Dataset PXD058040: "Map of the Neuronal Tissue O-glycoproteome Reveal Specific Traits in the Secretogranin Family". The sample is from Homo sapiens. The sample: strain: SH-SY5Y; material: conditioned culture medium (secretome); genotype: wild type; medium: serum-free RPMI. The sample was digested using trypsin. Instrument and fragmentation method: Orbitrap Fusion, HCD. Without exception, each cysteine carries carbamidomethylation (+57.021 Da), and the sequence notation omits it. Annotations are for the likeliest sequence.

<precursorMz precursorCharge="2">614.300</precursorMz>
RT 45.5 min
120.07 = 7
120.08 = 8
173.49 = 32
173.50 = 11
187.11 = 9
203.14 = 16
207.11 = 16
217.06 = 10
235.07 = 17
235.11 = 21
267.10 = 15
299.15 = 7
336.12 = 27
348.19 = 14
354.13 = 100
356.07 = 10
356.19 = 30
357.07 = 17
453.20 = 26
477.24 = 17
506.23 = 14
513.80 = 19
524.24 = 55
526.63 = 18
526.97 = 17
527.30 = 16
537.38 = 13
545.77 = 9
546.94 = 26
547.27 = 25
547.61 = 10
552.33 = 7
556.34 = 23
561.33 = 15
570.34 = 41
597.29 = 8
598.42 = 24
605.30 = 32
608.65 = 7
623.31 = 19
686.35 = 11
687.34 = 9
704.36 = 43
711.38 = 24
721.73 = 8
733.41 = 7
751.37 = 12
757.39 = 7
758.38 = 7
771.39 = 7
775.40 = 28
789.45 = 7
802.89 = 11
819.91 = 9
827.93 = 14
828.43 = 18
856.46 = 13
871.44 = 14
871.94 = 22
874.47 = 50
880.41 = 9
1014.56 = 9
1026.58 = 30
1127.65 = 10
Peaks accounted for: y(1) +T 120.07, y(2) +M(ox) 267.10, y(3) +S 354.13, y(4) +V 453.20, y(5) +A 524.24, y(6) +V 623.31, y(7) +Q 751.37, y(8) +E 880.41, b(2) +SF 235.11, b(3) +I 348.19, b(4) +E 477.24, b(5) +Q 605.30, b(6) +V 704.36, b(7) +A 775.40, b(8) +V 874.47, y(3)-H2O 336.12, y(5)-H2O 506.23, b(6)-H2O 686.35, b(6)-NH3 687.34, b(7)-H2O 757.39, b(8)-H2O 856.46, a(2) 207.11, int. VS 187.11, int. SM(ox)-H2O 217.06, int. SM(ox) 235.07, Imm-F 120.08
Putative peptide: SFIEQVAVSM(ox)T
Conf.: 99%
Matched intensity: 50%; Protein: Pterin-4-alpha-carbinolamine dehydratase (PCBD1, P61457); Location: 94-104; Observed mass: 1226.585 Da; Residues whose order the peaks leave open: S1-F2